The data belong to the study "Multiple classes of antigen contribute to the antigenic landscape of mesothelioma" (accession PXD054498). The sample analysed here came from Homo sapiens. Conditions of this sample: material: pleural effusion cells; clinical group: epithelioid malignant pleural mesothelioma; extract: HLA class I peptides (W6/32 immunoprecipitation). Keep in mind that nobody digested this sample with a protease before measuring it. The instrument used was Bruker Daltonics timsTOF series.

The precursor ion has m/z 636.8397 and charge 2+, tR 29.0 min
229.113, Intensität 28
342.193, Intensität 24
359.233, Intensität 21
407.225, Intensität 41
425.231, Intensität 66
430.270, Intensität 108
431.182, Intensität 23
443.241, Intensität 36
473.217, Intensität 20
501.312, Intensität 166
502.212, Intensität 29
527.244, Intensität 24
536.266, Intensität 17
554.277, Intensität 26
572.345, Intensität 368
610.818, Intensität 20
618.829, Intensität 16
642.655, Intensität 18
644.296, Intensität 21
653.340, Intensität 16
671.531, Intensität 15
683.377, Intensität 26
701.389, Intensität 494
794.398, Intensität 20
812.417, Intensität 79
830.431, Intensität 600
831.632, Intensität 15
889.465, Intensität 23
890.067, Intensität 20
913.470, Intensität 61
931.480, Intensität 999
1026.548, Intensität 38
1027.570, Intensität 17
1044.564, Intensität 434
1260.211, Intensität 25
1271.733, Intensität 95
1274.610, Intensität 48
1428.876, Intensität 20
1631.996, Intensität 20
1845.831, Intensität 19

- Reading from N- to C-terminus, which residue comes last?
  R = arginine.

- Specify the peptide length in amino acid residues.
  Residue count: 12.

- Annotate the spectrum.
  931.480: y9, 830.431: y8, 701.389: y7, 1044.564: y10, 572.345: y6, 501.312: y5, 430.270: y4, 812.417: y8-H2O, 425.231: b4-H2O, 913.470: y9-H2O, 1026.548: y10-H2O, 443.241: b4, 229.113: b2, 554.277: b5-H2O, 683.377: y7-H2O, 342.193: b3, 359.233: y3, 473.217: internal ITEE, 1027.570: y10-NH3

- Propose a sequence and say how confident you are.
  * EVITEEAAAALR (99%)